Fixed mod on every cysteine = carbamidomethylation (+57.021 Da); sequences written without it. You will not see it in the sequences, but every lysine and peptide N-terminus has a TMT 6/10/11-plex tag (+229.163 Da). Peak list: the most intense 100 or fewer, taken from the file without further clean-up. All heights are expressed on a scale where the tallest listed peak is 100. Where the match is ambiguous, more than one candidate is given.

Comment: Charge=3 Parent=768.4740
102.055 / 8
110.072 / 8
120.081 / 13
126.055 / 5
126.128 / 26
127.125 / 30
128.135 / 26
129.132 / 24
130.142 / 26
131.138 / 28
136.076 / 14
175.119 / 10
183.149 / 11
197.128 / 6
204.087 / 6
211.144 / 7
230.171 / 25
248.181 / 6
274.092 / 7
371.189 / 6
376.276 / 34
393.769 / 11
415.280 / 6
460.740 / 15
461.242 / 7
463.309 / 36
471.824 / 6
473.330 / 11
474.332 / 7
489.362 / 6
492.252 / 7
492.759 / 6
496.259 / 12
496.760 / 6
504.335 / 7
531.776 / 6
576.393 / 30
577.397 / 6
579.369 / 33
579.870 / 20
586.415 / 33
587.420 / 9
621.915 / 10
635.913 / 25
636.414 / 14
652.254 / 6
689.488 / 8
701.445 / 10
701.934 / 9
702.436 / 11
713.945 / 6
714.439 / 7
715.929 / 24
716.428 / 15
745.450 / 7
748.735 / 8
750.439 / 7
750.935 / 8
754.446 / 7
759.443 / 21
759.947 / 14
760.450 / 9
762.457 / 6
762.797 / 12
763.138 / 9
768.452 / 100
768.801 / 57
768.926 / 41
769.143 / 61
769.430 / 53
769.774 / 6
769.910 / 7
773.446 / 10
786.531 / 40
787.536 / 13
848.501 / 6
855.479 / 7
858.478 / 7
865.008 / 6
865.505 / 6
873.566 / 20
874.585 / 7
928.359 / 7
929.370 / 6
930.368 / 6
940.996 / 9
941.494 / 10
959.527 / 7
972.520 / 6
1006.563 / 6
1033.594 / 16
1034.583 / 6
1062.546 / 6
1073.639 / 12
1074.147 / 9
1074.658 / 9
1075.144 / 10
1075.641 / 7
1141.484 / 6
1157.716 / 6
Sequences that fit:
1) IKELTNICSPIISK: high
Monoisotopic mass: 2302.3903 Da | Matched intensity: 45% | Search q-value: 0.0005 | Protein: Heat shock 70 kDa protein 4 (Hspa4, O88600) | Protein positions: 772-785 | Taxon: Rattus norvegicus | Measured neutral mass: 2302.400 Da | Order not fixed by the main ion series: I1-E3, T5-N6, P10-I11
Peak annotations:
imm E	102.055
reporter ion	126.128
reporter ion	127.125
reporter ion	128.135
reporter ion	129.132
reporter ion	130.142
reporter ion	131.138
internal-PI-28	183.149
internal-PI	211.144
tag ion	230.171
y(1)	376.276
y(5)^2	393.769
b(3)^2	415.280
y(2)	463.309
b(4)^2	471.824
y(3)	576.393
y(3) M+1	577.397
b(6)^2	579.369
b(6)^2 M+1	579.870
b(7)^2	635.913
b(7)^2 M+1	636.414
internal-KELT	701.445
b(8)^2	715.929
b(8)^2 M+1	716.428
b(9)-18^2	750.439
b(9)-17^2	750.935
b(9)^2	759.443
b(9)^2 M+1	759.947
b(9)^2 M+2	760.450
parent-17^3	762.797
parent-17^3 M+1	763.138
y(5)	786.531
y(5) M+1	787.536
y(6)	873.566
y(7)	1033.594

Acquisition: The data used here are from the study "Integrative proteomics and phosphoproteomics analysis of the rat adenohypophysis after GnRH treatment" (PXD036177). The sample was sourced from Rattus norvegicus. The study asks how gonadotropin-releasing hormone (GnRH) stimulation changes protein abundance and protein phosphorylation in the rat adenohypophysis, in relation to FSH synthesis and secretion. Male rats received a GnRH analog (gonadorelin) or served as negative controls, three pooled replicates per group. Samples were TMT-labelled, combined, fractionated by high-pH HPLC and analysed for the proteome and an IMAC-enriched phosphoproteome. Experimental condition: material: adenohypophysis; multiplexed conditions: negative control and GnRH (gonadorelin) treated. Protein digestion was performed with trypsin. The fragmentation method was HCD, and the measurements were made on Q Exactive HF.